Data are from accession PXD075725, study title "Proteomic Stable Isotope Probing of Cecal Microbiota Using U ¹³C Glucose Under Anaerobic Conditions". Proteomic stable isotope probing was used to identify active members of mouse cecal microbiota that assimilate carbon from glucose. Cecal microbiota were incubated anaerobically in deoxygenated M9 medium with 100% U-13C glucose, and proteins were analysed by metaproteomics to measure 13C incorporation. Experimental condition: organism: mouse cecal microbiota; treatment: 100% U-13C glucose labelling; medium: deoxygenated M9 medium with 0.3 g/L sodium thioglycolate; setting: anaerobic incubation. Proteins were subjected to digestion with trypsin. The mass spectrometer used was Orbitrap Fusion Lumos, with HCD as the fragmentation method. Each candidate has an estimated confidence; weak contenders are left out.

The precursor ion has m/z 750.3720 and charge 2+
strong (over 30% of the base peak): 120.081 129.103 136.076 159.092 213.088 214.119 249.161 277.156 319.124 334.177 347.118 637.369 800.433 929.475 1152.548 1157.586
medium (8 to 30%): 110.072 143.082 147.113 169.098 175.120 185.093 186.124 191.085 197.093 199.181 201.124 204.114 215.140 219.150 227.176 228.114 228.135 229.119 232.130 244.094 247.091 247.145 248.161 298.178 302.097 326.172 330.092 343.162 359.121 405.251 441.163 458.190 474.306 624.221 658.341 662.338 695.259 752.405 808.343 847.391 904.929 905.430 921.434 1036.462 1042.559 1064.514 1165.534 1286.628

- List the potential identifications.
  VNEDIEYYSVIR (95%)

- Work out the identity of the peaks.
  175.120 (y1), 474.306 (y4), 637.369 (y5), 800.433 (y6), 929.475 (y7), 1042.559 (y8), 1157.586 (y9), 1286.628 (y10), 214.119 (b2), 343.162 (b3), 458.190 (b4), 197.093 (b2-NH3), 441.163 (b4-NH3), 186.124 (a2), 359.121 (int NED), 136.076 (Y immonium)

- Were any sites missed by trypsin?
  No.